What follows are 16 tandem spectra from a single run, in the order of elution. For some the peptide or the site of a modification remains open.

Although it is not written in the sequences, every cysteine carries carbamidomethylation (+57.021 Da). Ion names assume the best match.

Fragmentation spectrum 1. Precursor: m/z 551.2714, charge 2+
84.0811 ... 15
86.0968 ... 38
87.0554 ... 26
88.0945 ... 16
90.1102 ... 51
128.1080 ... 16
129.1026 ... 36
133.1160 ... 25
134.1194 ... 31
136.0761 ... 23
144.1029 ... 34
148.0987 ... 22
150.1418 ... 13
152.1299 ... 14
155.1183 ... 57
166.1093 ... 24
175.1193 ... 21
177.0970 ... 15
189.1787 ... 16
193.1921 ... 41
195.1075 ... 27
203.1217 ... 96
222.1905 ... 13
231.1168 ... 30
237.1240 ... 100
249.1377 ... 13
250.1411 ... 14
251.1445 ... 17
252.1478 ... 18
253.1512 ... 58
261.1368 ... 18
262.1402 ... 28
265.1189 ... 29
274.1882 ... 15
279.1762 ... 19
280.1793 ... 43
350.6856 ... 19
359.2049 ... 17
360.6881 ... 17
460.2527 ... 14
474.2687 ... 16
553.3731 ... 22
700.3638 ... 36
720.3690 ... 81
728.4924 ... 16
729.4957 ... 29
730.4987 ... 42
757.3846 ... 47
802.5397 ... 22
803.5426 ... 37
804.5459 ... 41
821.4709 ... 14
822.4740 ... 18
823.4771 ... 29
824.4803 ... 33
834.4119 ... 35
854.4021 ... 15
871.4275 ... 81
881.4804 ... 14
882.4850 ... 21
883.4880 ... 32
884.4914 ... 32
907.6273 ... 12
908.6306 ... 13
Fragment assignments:
| m/z | ion |
|---|---|
| 203.1217 | a2 |
| 871.4275 | y8 |
| 757.3846 | y7 |
| 700.3638 | y6 |
| 231.1168 | b2 |
| 87.0554 | imm N |
| 175.1193 | y1 |
| 350.6856 | y6++ |
| 474.2687 | y4 |
| 854.4021 | y8-NH3 |
| 274.1882 | y2 |
Leading candidate: VMNGPEAEVR (secure, 99%)
Molecular formula: C45H76N14O16S | Termini: one end was not made by the enzyme | Residues whose order the peaks leave open: V1-M2, P5-E6, A7-E8

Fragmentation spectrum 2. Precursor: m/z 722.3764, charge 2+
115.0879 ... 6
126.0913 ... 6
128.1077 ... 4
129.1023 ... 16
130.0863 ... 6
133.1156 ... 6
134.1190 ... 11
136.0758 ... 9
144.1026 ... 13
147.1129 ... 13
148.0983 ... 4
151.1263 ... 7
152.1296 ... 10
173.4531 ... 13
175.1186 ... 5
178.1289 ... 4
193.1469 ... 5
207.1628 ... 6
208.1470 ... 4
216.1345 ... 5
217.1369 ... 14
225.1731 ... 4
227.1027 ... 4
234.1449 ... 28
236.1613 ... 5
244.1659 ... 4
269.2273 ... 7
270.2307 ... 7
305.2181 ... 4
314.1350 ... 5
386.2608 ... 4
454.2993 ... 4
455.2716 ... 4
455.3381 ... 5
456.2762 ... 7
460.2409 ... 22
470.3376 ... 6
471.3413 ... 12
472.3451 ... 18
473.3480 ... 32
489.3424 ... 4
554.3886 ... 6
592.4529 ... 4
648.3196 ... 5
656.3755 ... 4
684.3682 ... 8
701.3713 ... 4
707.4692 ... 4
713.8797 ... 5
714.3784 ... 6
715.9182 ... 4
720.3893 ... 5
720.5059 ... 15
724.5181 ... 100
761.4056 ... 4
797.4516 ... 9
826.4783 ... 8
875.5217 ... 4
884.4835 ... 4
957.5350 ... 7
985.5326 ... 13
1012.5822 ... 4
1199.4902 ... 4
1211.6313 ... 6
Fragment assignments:
| m/z | ion |
|---|---|
| 129.1023 | y1-H2O |
| 147.1129 | y1 |
| 826.4783 | y8 |
| 130.0863 | y1-NH3 |
| 244.1659 | y2 |
| 656.3755 | y6 |
| 1012.5822 | y10 |
Leading candidate: MNGQSVGIVANQPK via the M+1 peak (favoured, 75%)

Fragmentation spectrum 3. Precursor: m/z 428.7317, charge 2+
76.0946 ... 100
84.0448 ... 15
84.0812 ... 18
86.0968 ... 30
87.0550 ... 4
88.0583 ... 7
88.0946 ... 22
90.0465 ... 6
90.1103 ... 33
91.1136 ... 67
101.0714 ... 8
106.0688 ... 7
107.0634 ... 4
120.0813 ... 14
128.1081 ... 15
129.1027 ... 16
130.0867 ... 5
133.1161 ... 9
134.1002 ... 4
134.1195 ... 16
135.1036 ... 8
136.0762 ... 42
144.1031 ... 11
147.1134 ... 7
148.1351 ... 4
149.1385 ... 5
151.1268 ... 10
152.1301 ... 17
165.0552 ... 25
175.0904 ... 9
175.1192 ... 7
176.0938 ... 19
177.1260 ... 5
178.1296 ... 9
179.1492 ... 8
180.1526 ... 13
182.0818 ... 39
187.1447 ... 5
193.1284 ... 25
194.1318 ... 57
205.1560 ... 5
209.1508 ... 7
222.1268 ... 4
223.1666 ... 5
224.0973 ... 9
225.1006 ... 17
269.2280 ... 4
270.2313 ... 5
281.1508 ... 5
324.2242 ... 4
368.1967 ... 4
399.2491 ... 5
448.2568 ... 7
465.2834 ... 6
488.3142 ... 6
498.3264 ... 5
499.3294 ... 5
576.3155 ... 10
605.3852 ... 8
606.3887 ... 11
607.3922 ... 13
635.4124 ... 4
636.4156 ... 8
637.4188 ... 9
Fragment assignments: nothing assigned
Leading candidate: not identified

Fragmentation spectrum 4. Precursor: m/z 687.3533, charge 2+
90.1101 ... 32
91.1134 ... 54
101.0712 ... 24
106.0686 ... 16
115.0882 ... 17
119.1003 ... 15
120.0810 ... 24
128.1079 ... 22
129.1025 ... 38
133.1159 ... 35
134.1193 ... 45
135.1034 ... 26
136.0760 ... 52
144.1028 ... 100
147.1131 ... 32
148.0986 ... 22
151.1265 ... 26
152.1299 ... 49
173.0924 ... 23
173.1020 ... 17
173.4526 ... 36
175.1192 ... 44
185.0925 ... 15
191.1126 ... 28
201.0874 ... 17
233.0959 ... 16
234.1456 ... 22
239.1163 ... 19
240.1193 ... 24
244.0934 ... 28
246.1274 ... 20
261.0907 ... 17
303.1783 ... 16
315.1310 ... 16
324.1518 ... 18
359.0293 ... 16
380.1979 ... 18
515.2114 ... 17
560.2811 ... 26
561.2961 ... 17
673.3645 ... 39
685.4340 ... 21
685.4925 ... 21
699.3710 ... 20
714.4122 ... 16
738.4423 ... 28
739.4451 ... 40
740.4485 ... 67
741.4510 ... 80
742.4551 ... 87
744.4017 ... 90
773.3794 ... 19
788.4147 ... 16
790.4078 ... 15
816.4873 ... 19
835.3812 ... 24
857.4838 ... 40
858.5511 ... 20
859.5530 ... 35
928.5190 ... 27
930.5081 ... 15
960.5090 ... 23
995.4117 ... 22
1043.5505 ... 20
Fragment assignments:
| m/z | ion |
|---|---|
| 744.4017 | y6 |
| 175.1192 | y1 |
| 857.4838 | y7 |
| 673.3645 | y5 |
| 928.5190 | y8 |
| 560.2811 | y4 |
| 101.0712 | imm Q |
| 173.0924 | a2 |
| 1043.5505 | y9 |
| 515.2114 | b5 |
| 201.0874 | b2 |
| 303.1783 | y2 |
Leading candidate: AEQDAIALQEQR via the M+2 peak (secure, 99%)
Molecular formula: C56H94N18O22 | Residues whose order the peaks leave open: A1-E2, Q9-E10

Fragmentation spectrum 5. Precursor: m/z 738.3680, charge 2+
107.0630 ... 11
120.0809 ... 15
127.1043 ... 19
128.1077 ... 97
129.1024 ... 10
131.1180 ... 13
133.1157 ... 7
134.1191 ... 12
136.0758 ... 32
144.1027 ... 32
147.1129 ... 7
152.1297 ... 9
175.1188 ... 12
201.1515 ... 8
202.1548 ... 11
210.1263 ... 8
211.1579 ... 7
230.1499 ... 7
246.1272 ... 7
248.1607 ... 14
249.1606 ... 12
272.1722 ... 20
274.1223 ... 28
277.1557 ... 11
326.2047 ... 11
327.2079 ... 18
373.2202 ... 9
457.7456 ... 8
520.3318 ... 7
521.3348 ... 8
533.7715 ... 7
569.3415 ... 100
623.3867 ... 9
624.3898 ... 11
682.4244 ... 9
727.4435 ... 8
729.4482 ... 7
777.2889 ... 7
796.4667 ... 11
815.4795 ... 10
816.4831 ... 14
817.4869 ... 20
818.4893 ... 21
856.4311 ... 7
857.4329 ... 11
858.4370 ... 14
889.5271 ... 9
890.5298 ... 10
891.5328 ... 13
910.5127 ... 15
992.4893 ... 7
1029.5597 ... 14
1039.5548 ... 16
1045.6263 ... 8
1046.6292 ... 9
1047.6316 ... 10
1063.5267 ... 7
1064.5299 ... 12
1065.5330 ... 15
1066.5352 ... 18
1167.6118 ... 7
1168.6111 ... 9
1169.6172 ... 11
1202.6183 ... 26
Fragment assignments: nothing assigned
Leading candidate: not identified

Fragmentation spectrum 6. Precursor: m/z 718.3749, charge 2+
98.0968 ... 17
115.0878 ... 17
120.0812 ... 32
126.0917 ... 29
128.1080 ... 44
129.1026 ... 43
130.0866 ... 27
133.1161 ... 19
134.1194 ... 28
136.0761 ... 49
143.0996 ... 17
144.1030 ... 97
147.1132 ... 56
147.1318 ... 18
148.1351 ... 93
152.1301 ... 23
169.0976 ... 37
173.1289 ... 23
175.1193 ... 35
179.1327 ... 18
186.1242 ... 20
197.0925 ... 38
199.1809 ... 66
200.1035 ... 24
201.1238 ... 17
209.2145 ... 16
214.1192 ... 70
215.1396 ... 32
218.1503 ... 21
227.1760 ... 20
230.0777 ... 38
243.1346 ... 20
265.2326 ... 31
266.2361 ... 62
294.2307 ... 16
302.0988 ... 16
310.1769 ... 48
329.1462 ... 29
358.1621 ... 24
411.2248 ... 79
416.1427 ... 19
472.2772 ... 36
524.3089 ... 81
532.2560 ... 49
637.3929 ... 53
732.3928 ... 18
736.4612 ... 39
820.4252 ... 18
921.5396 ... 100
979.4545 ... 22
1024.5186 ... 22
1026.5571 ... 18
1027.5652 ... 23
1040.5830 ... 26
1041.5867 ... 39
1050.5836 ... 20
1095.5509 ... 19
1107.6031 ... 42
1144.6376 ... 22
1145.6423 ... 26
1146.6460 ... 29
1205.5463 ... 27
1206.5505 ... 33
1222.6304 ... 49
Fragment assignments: nothing assigned
Leading candidate: unassigned

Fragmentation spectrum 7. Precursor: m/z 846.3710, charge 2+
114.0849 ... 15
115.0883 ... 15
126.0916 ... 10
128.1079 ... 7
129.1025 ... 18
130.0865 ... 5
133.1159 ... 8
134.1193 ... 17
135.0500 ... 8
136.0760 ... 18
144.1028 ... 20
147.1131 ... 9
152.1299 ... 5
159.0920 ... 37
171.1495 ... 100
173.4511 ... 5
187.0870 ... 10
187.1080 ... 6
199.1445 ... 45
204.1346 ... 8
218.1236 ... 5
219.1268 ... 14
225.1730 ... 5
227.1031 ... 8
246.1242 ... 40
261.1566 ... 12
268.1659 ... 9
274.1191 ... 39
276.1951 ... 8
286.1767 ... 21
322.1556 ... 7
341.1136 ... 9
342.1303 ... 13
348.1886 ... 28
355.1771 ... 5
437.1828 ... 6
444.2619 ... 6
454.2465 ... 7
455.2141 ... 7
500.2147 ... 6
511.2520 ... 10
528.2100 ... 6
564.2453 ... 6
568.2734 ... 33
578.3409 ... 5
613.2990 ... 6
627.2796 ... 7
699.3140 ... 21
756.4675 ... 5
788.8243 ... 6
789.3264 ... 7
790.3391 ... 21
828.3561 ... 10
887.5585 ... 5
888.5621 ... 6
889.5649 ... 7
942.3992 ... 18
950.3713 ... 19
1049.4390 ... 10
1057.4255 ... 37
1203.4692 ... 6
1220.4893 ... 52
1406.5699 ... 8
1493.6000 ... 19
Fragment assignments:
| m/z | ion |
|---|---|
| 159.0920 | imm W |
| 790.3391 | y7 |
| 950.3713 | y8 |
| 129.1025 | y1-H2O |
| 1049.4390 | y9 |
| 147.1131 | y1 |
| 204.1346 | y2 |
| 789.3264 | y13++ isotope |
| 455.2141 | b4 |
| 788.8243 | y13++ |
| 187.1080 | y2-NH3 |
| 564.2453 | y5 |
| 130.0865 | y1-NH3 |
Leading candidate: LPEDWVCPECAEGK via the M+2 peak (probable, 90%)
Molecular formula: C72H108N18O25S2 | Residues whose order the peaks leave open: P2-D4, P8-E9, C10-E12

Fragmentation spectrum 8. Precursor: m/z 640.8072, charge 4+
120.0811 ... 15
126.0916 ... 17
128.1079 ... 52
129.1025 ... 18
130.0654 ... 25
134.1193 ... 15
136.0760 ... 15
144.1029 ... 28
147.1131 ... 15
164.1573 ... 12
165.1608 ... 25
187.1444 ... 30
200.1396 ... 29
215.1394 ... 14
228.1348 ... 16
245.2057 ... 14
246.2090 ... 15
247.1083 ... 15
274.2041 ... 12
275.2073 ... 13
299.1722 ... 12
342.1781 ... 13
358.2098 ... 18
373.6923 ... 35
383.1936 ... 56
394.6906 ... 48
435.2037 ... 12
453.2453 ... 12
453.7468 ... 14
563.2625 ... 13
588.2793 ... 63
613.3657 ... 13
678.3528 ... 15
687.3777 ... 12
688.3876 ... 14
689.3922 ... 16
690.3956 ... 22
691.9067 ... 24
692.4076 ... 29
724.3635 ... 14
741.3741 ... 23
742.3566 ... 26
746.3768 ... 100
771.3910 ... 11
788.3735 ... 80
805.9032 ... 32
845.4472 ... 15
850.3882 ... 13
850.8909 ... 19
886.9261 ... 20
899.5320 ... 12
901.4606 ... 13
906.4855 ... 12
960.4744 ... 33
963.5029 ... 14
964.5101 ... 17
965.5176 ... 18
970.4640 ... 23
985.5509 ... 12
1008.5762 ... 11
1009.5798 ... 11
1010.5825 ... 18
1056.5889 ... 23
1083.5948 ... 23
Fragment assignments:
| m/z | ion |
|---|---|
| 788.3735 | y7 |
| 394.6906 | y7++ |
| 886.9261 | b16++ |
| 129.1025 | y1-H2O |
| 147.1131 | y1 |
| 120.0811 | imm F |
| 678.3528 | b13++ |
| 563.2625 | y5 |
| 435.2037 | y4 |
| 771.3910 | b14++ |
Leading candidate: KIED[Methyl]ISGFTHGVGWCAPQQGACK (outside chance, 25%); alternatively KIE[Methyl]DISGFTHGVGWCAPQQGACK (outside chance, 15%)
These differ only in where the modification sits.

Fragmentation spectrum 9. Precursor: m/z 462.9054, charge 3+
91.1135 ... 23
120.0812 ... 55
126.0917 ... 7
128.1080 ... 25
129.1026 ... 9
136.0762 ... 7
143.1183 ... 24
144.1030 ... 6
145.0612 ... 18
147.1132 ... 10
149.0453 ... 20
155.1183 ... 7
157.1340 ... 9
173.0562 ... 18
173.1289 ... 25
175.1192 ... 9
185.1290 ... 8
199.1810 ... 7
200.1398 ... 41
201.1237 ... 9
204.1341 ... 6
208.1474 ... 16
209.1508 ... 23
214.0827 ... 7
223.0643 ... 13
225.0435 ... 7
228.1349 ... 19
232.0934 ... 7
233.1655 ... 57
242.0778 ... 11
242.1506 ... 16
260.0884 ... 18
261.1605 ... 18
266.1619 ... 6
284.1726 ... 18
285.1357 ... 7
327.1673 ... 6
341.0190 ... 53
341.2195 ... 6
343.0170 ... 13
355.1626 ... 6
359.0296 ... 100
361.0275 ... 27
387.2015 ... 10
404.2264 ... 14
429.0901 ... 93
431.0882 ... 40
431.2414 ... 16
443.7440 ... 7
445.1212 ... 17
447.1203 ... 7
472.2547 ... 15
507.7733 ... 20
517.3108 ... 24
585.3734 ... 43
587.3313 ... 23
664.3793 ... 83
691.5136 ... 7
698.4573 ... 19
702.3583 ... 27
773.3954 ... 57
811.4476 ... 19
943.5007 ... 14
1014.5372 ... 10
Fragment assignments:
| m/z | ion |
|---|---|
| 773.3954 | y7 |
| 120.0812 | imm F |
| 702.3583 | y6 |
| 587.3313 | y5 |
| 507.7733 | y10++ |
| 145.0612 | a2 |
| 260.0884 | b3 |
| 284.1726 | y2 |
| 173.0562 | b2 |
| 242.1506 | internal IAG |
| 431.2414 | y3 |
| 472.2547 | y9++ |
| 943.5007 | y9 |
| 242.0778 | b3-H2O |
| 387.2015 | y7++ |
| 147.1132 | y1 |
| 1014.5372 | y10 |
| 129.1026 | y1-H2O |
| 232.0934 | a3 |
| 443.7440 | y8++ |
| 355.1626 | b4-H2O |
| 266.1619 | y2-H2O |
Leading candidate: DGSIAGIADGVFHK (secure, 99%)
Molecular formula: C61H95N17O20 | Termini: one end was not made by the enzyme | Residues whose order the peaks leave open: D1-G2, G10-V11

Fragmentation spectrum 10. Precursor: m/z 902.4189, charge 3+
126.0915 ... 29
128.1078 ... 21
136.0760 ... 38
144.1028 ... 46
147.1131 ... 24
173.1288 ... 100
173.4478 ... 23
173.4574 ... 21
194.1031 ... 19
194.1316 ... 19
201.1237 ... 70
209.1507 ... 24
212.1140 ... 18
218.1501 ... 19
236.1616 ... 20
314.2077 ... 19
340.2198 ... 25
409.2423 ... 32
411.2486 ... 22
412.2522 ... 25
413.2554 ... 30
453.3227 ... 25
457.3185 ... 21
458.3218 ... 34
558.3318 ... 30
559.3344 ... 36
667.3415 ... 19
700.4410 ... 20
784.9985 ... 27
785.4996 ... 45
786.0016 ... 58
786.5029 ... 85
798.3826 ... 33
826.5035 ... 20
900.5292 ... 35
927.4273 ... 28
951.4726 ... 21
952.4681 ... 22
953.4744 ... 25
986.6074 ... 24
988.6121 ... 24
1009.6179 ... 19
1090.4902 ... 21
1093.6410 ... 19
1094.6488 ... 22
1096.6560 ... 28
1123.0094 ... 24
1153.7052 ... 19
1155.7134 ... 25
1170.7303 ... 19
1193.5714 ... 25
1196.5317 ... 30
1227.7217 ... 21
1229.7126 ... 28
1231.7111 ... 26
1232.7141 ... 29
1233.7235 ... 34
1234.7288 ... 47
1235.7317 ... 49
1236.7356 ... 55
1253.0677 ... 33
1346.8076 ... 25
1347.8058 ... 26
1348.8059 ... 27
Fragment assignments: nothing assigned
Leading candidate: unassigned

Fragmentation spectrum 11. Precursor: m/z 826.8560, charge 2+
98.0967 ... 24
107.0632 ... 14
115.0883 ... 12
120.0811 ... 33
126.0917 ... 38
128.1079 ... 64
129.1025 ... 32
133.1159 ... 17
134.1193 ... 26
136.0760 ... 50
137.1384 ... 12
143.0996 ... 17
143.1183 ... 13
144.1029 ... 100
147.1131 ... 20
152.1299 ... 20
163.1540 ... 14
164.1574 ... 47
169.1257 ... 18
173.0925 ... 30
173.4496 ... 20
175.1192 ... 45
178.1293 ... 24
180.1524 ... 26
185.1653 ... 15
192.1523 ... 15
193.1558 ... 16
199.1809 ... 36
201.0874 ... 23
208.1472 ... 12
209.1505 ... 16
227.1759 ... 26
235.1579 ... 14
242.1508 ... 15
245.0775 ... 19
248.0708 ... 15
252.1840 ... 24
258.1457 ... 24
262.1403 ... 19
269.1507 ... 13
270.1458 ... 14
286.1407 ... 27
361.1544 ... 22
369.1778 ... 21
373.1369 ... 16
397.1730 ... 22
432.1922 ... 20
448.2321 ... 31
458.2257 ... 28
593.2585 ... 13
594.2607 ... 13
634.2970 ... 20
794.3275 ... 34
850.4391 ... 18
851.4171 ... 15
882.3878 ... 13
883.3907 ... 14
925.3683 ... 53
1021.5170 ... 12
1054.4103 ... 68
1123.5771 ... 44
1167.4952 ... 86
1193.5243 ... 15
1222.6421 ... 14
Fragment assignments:
| m/z | ion |
|---|---|
| 1167.4952 | y9 |
| 1054.4103 | y8 |
| 925.3683 | y7 |
| 175.1192 | y1 |
| 794.3275 | y6 |
| 448.2321 | y3 |
| 173.0925 | a2 |
| 286.1407 | internal N[Deamidated]GI |
| 201.0874 | b2 |
| 634.2970 | y5 |
| 373.1369 | b4 |
Leading candidate: AEN[Deamidated]GILEMCADSWR (probable, 90%)
Molecular formula: C68H105N19O25S2 | Residues whose order the peaks leave open: A1-E2, N3-G4, A10-D11, S12-W13

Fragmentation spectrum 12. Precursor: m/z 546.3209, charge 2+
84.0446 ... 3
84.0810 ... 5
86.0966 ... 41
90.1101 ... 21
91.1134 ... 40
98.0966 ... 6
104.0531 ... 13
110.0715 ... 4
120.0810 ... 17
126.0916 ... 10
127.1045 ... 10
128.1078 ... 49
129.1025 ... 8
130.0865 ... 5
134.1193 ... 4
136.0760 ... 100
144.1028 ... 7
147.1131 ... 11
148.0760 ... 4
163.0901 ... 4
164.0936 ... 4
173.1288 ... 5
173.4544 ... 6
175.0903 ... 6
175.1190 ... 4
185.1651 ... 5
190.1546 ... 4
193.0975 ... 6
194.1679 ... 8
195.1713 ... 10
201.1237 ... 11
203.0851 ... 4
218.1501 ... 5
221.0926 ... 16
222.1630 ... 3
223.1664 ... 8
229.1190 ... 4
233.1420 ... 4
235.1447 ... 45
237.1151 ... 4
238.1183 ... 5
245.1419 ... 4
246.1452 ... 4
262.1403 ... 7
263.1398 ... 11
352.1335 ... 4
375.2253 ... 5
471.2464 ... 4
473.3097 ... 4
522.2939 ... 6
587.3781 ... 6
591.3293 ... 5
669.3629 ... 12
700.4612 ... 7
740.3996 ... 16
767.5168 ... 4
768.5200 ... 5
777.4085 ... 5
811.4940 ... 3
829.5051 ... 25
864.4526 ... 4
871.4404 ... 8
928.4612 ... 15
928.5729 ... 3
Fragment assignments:
| m/z | ion |
|---|---|
| 136.0760 | imm Y |
| 235.1447 | a2 |
| 86.0966 | imm L/I |
| 829.5051 | y7 |
| 263.1398 | b2 |
| 147.1131 | y1 |
| 129.1025 | y1-H2O |
| 700.4612 | y6 |
| 587.3781 | y5 |
| 84.0810 | imm K-NH3 |
| 130.0865 | y1-NH3 |
| 471.2464 | internal EILD |
| 928.5729 | y8 |
| 84.0446 | imm E-H2O |
| 811.4940 | y7-H2O |
Leading candidate: YVEILDIVK (probable, 85%)
Molecular formula: C52H86N10O15 | Termini: one end was not made by the enzyme | Residues whose order the peaks leave open: L5-V8

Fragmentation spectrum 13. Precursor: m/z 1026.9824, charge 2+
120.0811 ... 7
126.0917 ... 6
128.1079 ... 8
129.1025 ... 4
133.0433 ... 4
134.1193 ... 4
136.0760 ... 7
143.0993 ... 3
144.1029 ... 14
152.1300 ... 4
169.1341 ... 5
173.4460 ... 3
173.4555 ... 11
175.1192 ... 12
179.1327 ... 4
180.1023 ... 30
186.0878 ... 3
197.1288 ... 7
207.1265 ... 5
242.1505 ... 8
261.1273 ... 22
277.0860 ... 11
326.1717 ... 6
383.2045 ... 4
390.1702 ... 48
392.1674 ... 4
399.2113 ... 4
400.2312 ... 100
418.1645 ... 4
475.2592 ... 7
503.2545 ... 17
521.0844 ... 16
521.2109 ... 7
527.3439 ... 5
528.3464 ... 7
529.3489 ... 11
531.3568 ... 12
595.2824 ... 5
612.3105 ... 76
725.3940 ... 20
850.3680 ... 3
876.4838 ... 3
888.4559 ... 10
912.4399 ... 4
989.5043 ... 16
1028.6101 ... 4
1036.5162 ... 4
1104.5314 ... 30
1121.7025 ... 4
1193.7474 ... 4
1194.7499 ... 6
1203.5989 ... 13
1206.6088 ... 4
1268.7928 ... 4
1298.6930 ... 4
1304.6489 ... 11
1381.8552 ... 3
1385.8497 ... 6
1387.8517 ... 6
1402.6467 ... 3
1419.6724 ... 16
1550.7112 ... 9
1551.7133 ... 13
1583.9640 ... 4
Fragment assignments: nothing assigned
Leading candidate: unknown

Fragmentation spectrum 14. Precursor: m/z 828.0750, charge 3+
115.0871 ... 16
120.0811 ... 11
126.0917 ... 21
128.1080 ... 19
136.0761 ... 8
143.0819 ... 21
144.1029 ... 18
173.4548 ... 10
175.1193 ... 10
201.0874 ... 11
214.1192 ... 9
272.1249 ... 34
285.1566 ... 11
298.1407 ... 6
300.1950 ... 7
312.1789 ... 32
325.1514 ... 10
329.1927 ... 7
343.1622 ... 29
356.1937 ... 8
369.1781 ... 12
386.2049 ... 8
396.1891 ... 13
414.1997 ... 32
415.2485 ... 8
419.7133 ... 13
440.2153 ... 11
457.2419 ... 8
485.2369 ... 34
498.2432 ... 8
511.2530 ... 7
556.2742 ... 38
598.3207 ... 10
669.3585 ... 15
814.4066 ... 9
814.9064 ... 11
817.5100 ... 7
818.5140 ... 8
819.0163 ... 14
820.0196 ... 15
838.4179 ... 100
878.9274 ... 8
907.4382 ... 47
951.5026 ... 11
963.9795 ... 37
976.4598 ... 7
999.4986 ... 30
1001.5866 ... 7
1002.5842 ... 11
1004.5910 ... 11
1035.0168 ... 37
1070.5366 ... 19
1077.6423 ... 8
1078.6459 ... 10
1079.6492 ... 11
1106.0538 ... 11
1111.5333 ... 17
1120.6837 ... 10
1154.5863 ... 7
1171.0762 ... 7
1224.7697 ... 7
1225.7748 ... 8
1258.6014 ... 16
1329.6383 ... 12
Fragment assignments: nothing assigned
Leading candidate: no reliable match

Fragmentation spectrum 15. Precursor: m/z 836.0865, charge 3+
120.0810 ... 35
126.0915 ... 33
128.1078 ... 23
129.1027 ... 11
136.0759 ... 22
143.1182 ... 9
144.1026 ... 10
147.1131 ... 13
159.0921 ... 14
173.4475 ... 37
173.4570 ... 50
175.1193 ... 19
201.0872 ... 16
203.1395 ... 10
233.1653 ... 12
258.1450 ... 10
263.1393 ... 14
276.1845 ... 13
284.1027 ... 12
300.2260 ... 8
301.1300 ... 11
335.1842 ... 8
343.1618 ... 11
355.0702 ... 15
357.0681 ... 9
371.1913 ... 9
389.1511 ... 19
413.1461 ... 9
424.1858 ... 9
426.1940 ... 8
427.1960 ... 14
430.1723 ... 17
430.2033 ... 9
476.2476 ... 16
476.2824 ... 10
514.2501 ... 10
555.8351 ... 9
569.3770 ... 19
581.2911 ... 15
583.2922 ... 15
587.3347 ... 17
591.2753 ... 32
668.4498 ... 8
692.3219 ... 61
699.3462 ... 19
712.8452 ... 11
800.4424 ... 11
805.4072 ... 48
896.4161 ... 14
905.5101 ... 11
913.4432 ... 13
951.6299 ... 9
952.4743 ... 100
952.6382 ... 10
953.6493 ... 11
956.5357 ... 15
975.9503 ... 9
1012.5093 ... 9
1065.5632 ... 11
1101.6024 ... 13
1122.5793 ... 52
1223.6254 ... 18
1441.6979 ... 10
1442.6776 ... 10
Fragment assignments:
| m/z | ion |
|---|---|
| 952.4743 | y8 |
| 692.3219 | y6 |
| 1122.5793 | y10 |
| 805.4072 | y7 |
| 120.0810 | imm F |
| 591.2753 | y5 |
| 175.1193 | y1 |
| 1223.6254 | y11 |
| 430.1723 | b3 |
| 201.0872 | internal AE |
| 476.2476 | y4 |
| 159.0921 | imm W |
| 896.4161 | b8-NH3 |
| 913.4432 | b8 |
| 284.1027 | b2-NH3 |
| 301.1300 | b2 |
| 1065.5632 | y9 |
| 343.1618 | internal NEV |
| 1441.6979 | b14 |
| 1012.5093 | b9 |
| 371.1913 | internal VAEA |
| 413.1461 | b3-NH3 |
Leading candidate: WNEVGVD[Methyl]VVAEATGIFLTDETAR (favoured, 65%)

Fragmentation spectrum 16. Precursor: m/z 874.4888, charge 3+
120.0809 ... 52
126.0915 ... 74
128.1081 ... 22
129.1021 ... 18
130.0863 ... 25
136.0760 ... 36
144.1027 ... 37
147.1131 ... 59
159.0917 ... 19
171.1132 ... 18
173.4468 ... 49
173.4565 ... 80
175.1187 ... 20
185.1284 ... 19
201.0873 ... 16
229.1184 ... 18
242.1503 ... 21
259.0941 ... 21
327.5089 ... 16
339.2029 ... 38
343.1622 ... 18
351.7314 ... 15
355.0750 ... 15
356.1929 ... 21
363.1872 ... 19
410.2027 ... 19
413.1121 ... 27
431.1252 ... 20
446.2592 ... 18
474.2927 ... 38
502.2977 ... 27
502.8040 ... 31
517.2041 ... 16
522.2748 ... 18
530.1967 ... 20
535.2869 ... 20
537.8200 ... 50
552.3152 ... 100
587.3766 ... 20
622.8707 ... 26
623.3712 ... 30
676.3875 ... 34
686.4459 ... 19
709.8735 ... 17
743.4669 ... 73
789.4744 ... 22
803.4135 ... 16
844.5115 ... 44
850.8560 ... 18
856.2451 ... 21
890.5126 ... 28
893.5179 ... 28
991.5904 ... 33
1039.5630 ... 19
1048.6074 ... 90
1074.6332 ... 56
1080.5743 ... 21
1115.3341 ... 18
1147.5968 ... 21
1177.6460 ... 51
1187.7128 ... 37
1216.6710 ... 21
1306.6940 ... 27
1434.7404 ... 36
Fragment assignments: nothing assigned
Leading candidate: unassigned

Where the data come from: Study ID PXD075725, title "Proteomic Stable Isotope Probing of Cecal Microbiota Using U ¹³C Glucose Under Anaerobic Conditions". Recorded for this sample: organism: mouse cecal microbiota; treatment: 100% U-13C glucose labelling; medium: deoxygenated M9 medium with 0.3 g/L sodium thioglycolate; setting: anaerobic incubation. The sample was digested using trypsin. Spectra were acquired by HCD fragmentation; the instrument was Orbitrap Fusion Lumos.